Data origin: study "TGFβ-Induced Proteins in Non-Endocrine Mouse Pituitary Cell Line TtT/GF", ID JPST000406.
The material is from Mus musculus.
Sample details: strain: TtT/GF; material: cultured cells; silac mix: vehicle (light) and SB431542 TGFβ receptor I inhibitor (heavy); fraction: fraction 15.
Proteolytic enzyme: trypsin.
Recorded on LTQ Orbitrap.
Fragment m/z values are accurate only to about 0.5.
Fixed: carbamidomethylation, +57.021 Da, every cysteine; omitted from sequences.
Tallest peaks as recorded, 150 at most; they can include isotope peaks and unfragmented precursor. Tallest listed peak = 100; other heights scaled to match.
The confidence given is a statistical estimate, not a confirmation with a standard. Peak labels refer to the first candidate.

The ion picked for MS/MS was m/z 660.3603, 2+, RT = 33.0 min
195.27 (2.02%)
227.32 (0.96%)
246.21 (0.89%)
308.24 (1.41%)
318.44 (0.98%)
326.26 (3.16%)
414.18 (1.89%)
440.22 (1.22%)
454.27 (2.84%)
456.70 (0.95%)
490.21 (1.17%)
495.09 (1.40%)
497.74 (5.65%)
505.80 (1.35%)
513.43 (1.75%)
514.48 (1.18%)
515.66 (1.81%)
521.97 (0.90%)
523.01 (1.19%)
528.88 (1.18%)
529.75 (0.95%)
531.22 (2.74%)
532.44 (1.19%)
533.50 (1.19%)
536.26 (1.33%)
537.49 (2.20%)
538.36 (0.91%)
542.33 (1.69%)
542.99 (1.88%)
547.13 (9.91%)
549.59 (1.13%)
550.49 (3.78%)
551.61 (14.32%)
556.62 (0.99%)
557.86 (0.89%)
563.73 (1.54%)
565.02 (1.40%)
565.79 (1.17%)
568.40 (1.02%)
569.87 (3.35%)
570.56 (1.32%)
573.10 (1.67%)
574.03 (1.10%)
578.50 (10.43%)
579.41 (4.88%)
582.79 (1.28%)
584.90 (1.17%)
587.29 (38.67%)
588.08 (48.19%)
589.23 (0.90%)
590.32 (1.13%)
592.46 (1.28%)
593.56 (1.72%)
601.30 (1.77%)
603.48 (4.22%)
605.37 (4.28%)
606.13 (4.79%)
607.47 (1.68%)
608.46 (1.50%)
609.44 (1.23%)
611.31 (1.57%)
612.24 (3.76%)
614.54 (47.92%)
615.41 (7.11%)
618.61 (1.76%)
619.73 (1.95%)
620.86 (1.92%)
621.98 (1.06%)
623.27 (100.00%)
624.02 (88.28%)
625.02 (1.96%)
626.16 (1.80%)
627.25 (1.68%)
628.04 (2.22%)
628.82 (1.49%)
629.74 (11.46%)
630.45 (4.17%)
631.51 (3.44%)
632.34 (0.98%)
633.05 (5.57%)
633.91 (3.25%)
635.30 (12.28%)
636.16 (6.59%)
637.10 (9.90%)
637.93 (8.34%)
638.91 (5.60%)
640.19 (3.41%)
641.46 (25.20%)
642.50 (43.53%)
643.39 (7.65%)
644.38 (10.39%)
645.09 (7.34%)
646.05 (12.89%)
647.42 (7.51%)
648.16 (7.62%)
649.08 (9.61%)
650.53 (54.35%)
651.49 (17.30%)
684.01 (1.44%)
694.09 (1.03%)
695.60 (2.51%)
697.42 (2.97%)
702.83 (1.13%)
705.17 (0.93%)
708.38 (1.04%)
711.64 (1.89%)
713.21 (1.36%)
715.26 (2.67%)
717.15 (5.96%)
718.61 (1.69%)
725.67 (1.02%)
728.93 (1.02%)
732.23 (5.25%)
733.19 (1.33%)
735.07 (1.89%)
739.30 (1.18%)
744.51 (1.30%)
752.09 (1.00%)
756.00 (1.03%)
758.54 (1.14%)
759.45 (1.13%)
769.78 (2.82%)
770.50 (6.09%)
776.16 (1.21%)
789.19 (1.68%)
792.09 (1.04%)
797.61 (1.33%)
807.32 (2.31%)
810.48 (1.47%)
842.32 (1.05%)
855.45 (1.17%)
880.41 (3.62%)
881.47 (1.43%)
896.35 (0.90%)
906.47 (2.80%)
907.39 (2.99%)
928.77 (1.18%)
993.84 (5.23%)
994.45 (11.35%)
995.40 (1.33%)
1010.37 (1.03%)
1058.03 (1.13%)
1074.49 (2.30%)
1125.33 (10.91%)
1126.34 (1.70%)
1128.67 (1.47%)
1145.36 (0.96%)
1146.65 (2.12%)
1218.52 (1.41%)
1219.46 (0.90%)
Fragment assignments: 642.50 y5, 770.50 y7 +GA, 907.39 y8 +H, 994.45 y9 +S, 497.74 y9++, 547.13 y10++ +V, 326.26 b3 +LLV, 550.49 b5 +SH, 807.32 b8 +GAE, 906.47 b9 +V, 643.39 y5 13C, 995.40 y9 13C
Possible sequences:
1. LLVSHGAEVTCK(+6.02) 99%
Mass error: +3.8 ppm; Explained intensity: 11%; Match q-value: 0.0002; Species: Mus musculus; Precursor neutral mass: 1318.706 Da; Stretches of unproven order: G6-A7, T10-K12